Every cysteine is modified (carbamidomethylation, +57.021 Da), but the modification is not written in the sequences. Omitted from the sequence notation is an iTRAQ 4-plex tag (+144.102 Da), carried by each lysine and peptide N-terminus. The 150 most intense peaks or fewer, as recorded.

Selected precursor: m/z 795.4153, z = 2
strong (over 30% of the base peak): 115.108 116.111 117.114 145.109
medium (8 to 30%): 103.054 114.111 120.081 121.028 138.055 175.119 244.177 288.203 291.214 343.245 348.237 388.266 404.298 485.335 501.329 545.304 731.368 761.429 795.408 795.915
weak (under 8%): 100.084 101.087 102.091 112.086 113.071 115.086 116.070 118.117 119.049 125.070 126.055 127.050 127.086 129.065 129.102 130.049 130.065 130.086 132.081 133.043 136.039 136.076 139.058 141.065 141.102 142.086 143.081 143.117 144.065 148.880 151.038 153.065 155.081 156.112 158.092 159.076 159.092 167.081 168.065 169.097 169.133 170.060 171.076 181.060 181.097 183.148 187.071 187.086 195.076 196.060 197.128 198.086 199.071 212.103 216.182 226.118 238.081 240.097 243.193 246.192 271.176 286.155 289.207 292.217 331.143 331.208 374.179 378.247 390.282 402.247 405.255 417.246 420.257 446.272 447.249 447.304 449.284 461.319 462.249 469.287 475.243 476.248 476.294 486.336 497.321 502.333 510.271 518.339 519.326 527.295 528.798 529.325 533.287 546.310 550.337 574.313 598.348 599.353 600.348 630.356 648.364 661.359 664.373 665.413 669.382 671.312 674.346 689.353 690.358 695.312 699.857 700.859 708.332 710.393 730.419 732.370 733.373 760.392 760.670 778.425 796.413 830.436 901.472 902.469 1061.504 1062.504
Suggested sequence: VVWCAVGEQELR
Match confidence: 0.99
Modified residues: only the fixed ones | Molecular formula: C67[13C]3H112N19[15N]O20S | Theoretical neutral mass: 1588.8153 Da | Matched intensity: 49% | Bonds covered: 11 of 11 | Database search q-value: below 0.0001 | Protein: Lactotransferrin (LTF, P02788) | Position in protein: 364-375 | Organism: Homo sapiens | Observed mass: 1588.816 Da | Order not shown by the fragments: none
Identified fragments: imm. R-NH3 112.086 | tag reporter 114.111 | tag reporter 115.108 | tag reporter 116.111 | tag reporter 117.114 | tag reporter isotope 118.117 | imm. C(cam) 133.043 | whole tag 145.109 | y1-NH3+ 158.092 | imm. W 159.092 | y1+ 175.119 | a1+ 216.182 | b1+ 244.177 | y2-NH3+ 271.176 | y2+ 288.203 | y2+ isotope 289.207 | internal CAV 331.143 | b2+ 343.245 | y3+ 417.246 | a3+ 501.329 | a3+ isotope 502.333 | y4-H2O+ 527.295 | b3+ 529.325 | y4+ 545.304 | y4+ isotope 546.310 | a4+ 661.359 | y5+ 674.346 | b4+ 689.353 | b4+ isotope 690.358 | y6+ 731.368 | y6+ isotope 732.370 | y6+ 2nd isotope 733.373 | b5+ 760.392 | y7+ 830.436 | y8+ 901.472 | y8+ isotope 902.469 | y9+ 1061.504 | y9+ isotope 1062.504

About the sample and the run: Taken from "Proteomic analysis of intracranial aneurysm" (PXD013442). The sample material stems from Homo sapiens. Recorded for this sample: material: brain vessel tissue; groups in itraq mix: control and three intracranial aneurysm subgroups (pooled). Protein cleavage by trypsin. The spectra come from LTQ Orbitrap, and fragmentation was by HCD.